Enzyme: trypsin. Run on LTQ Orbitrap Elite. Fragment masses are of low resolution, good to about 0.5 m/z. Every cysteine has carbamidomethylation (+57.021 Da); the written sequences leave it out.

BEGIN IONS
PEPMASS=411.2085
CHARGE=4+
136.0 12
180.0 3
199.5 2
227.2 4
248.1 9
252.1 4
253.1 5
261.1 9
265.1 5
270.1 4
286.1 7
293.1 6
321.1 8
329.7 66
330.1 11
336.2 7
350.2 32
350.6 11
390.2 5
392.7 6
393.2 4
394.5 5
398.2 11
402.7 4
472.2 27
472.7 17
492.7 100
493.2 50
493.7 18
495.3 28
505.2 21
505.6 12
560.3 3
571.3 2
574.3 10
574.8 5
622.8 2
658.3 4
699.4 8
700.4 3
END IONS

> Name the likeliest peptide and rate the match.
IRHYEIGDYPHNK - 99%

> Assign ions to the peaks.
ion	m/z
imm(Y)	136.0
y4^2+	248.1
b2-H2O	252.1
y2	261.1
b2	270.1
y5^2+	329.7
b5^2+	350.2
b3-NH3	390.2
y3	398.2
y8^2+	472.2
b8^2+	492.7
y4	495.3
b9^2+	574.3
b10^2+	622.8
y5	658.3
b5	699.4
b5 isotope	700.4

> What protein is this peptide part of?
Ferredoxin (BAE27_00960, A0A1E7YR69), residues 52 to 64.

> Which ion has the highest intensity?
m/z 492.7, ion b8^2+, the first 8 residues (IRHYEIGD), charge 2+.

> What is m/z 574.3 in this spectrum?
That peak, m/z 574.3, is b9^2+: the first 9 residues (IRHYEIGDY), charge 2+.